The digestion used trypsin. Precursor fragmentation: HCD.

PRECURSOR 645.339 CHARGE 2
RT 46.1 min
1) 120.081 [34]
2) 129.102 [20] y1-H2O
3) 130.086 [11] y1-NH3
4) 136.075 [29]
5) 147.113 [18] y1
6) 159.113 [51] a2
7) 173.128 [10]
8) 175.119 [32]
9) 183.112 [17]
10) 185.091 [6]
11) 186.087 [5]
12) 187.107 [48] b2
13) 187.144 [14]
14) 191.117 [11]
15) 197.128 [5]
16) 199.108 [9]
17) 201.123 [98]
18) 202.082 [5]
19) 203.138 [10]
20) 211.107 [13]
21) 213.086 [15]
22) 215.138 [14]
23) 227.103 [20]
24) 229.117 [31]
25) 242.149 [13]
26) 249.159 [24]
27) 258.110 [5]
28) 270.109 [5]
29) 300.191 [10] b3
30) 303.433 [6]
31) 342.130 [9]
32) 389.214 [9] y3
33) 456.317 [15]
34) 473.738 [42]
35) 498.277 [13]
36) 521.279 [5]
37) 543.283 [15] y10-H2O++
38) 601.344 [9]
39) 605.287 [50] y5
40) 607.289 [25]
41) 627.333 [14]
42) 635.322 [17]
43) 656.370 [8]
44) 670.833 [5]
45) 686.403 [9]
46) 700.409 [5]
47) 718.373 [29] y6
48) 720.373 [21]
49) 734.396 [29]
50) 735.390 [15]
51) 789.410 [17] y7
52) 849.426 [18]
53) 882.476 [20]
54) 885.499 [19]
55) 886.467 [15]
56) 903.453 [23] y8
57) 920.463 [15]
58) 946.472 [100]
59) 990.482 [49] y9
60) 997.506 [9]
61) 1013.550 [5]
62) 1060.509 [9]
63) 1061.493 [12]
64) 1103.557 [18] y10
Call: SVLSNAISENQK, probability 0.99
PTMs: none
Elemental formula: C53H92N16O21
Monoisotopic mass: 1288.6623 Da
Share of listed intensity explained: 29%
Bonds covered: 8 of 11
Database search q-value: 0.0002
Measured neutral mass: 1288.663 Da
Order not shown by the fragments: S1-V2, S8-E9, N10-Q11
Another precursor seems to contribute: DLNPDVNAFQR (2+, m/z 644.81): y1 175.12, b2 229.12, y4 521.28, y5 635.32, y6 734.40, y8 946.47, y9 1060.51